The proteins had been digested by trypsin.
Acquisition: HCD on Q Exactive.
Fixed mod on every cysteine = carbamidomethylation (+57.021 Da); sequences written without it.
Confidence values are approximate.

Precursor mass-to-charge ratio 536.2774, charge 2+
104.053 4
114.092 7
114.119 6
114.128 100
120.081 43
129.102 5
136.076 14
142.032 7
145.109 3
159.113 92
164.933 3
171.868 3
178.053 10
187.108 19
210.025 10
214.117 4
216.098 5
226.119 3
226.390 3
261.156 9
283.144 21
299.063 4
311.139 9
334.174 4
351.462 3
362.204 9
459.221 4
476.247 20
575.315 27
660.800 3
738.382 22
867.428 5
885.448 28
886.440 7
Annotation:
y2 +NK	261.16
y3 +T	362.20
y4 +N	476.25
y5 +V	575.32
y6 +Y	738.38
y7 +F	885.45
b2 +SV	187.11
b3 +F	334.17
y1-18	129.10
y4-17	459.22
y7-18	867.43
a2	159.11
int. VN	214.12
int. NT	216.10
int. FY-28	283.14
int. FY	311.14
Imm-F	120.08
Imm-Y	136.08
ID: SVFYVNTNK
Confidence: firm
PTMs: none
Elemental formula: C49H74N12O15
Monoisotopic mass: 1070.5397 Da
Precursor mass error: +0.5 ppm
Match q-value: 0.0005